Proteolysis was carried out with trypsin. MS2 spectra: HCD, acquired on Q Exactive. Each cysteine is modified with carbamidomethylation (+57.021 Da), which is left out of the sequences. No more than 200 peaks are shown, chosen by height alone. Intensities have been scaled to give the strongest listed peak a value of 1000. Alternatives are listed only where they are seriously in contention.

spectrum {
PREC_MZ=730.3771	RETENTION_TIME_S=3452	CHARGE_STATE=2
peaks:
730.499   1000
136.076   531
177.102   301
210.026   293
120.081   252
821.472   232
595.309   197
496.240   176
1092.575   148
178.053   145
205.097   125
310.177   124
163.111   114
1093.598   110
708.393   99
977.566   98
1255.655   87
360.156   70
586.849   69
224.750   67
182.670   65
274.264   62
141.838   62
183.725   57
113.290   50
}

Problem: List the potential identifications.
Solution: GFYDGVLLVGEYK (prob. 0.99)

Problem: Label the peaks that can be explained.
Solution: 136.076 immonium Y, 177.102 a2+, 120.081 immonium F, 821.472 y7+, 595.309 y5+, 496.240 y4+, 205.097 b2+, 310.177 y2+, 708.393 y6+, 977.566 y9+, 1255.655 y11+